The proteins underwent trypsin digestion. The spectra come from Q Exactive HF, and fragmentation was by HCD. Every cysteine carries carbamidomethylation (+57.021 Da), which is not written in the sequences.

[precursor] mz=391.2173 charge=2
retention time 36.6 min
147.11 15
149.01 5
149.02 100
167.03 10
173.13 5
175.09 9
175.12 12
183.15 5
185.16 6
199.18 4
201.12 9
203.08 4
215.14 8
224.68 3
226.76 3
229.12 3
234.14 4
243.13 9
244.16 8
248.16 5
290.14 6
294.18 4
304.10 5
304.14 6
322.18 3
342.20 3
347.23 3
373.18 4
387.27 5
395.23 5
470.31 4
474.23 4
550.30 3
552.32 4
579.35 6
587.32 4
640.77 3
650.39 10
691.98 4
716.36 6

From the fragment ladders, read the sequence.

The neutral mass is 780.420 Da for the 2+ precursor at m/z 391.2173.

y fragments, read from the C-terminus, starting with one water and one proton (19.018):
y1 147.11: +128.09 = K
y2 248.16: +101.05 = T
y3 395.23: +147.07 = F
y5 579.35: +184.12 = a gap that could be A + L/I
y6 650.39: +71.04 = A
Delta (MH+ - last y): 131.04 = M

Reading, N- to C-terminus: MA[184.12 Da]FTK (unresolved stretches are given as masses).

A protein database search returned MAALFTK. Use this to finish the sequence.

The gap of 184.12 is AL, calculated 184.121.
Whole peptide: calculated 780.420 Da, measured 780.420.

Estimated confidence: 0.99
Peak assignments: y1 = 147.11, a2 = 175.09, b2 = 203.08, y2 = 248.16, y3 = 395.23, y5 = 579.35, y6 = 650.39